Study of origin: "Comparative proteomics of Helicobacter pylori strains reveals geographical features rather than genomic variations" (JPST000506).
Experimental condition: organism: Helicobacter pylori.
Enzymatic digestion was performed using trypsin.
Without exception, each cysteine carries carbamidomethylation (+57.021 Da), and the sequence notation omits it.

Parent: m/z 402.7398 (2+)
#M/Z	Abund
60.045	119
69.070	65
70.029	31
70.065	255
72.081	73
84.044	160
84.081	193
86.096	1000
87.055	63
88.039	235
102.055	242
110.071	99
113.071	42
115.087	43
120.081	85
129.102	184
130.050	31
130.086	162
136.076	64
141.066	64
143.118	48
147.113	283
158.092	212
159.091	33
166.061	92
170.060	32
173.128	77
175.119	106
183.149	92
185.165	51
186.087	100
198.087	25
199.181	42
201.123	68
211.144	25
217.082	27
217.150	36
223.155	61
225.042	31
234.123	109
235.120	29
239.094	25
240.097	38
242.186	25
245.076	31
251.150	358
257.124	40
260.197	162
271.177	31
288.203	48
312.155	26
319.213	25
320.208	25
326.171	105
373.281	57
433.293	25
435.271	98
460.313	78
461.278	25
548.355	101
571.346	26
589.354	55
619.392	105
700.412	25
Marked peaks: Imm-L/I = 86.096, a1 = 87.055, Imm-F = 120.081, a2 = 158.092, y1 = 175.119, b2 = 186.087, b3-17 = 240.097, b3 = 257.124, y2-17 = 271.177, y2 = 288.203, y3 = 435.271, y4 = 548.355, y5 = 619.392
Potential peptides:
  NAALFLR (confidence 0.99)
Molecular formula: C37H61N11O9 | Monoisotopic mass: 803.4654 Da | Explained intensity: 32% | Backbone bonds with an ion: 5 of 6 | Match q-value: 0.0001 | Precursor neutral mass: 803.465 Da | Order taken from the database: N1-A2